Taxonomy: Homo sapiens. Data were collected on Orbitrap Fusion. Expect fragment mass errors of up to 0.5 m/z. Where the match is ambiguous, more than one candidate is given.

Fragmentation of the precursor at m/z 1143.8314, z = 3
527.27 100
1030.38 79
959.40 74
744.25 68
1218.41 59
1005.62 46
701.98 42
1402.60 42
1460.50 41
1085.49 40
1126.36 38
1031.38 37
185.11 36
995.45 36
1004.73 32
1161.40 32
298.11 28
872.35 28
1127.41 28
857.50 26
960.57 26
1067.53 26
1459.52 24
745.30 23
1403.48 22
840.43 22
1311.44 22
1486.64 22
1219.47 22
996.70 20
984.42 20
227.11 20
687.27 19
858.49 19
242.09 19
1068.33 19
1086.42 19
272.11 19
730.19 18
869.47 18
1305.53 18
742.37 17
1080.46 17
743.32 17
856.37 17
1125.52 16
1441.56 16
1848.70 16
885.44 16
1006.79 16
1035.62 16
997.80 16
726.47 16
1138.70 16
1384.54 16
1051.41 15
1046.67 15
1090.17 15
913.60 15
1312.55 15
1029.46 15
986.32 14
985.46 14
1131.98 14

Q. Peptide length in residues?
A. 35 residues in total.

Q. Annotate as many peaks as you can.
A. y1 +R(+10.01) at 185.11; y2 +S at 272.11; y5 +PSA at 527.27; y6 +C(+57.02) at 687.27; y7 +G at 744.25; y8 +Q at 872.35; y9 +S at 959.40; y10 +A at 1030.38; y11 +M at 1161.40; y12 +G at 1218.41; y13 +S at 1305.53; y14 +P at 1402.60; y14²⁺ at 701.98; y15 +G at 1459.52; y15²⁺ at 730.19; b2 +LQ at 242.09; b9 at 869.47; b10 +D at 984.42; b11 +T at 1085.49; b13 +PE at 1311.44; b20²⁺ at 986.32; y14-H2O at 1384.54; y15-H2O at 1441.56; b11-H2O at 1067.53; b17-H2O²⁺ at 840.43; b21-H2O²⁺ at 1005.62; y22-NH3²⁺ or y22-H2O²⁺ at 1051.41; y7+i at 745.30; y9+i at 960.57; b10+i at 985.46; y10+i at 1031.38; b11+i at 1086.42; y12+i at 1219.47; b13+i at 1312.55; y14+i at 1403.48

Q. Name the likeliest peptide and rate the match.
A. LQGTSSHSADTPEASLDSGEGPSGMASQGC(+57.02)PSASR(+10.01) [very high, 99%]